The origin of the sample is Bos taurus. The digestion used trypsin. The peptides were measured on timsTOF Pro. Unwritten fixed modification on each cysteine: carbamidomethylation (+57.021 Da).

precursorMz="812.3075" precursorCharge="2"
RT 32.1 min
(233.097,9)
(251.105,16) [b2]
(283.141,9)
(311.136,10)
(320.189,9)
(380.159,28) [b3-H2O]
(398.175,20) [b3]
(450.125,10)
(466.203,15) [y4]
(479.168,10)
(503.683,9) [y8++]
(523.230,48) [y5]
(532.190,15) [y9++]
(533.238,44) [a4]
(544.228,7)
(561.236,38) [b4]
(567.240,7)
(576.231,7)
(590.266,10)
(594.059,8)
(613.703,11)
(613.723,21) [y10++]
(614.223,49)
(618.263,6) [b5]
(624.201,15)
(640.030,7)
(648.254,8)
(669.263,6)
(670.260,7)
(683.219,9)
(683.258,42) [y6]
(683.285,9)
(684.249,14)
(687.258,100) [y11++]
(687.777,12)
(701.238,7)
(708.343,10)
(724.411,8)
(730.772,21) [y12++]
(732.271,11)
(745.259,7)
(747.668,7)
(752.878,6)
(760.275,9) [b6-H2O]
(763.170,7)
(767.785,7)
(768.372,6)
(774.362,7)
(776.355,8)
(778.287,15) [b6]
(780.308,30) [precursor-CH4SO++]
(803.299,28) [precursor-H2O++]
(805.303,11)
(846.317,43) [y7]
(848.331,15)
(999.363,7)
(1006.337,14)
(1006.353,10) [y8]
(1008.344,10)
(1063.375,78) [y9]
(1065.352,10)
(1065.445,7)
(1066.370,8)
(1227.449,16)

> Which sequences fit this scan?
YSFYGCYCGM(+15.99)SGR
Estimated confidence: high, 99%